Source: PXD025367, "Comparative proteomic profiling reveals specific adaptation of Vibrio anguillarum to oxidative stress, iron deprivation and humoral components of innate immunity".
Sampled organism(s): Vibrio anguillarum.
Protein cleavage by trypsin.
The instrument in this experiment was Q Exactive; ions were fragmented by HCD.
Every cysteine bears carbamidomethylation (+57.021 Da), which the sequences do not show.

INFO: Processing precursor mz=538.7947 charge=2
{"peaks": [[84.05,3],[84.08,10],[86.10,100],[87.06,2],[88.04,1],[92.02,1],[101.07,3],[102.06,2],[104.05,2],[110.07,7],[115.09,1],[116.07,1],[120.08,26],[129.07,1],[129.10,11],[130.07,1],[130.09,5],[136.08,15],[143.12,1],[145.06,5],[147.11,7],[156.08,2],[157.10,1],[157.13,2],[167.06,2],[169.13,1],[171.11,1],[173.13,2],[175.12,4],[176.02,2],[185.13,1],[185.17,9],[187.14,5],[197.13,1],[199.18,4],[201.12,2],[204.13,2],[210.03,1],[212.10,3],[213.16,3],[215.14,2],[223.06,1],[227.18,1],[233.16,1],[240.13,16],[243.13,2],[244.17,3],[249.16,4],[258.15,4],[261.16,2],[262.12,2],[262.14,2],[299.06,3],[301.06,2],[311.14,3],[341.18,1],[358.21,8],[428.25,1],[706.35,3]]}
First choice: (+43.01)-TIIGFGSPNK
How sure: 0.90
PTMs: carbamylation on the N-terminus
Chemical formula: C48H77N13O15
Precursor error: +8.0 ppm
Backbone bonds with an ion: 7 of 9
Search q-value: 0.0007
Protein: Transketolase (tkt, A0A7U6FQ80)
Precursor neutral mass: 1075.575 Da
Residues whose order the peaks leave open: F5-S7
Identified fragments:
86.10	immonium L/I
120.08	immonium F
240.13	b2-H2O
129.10	y1-H2O
84.08	immonium K-NH3
358.21	y3
147.11	y1
145.06	b1
130.09	y1-NH3
258.15	b2
199.18	II-CO internal
706.35	y7
212.10	PN internal
262.12	GFG internal
87.06	immonium N
261.16	y2
341.18	y3-NH3
227.18	II internal
143.12	IG-CO internal
171.11	IG internal
428.25	b4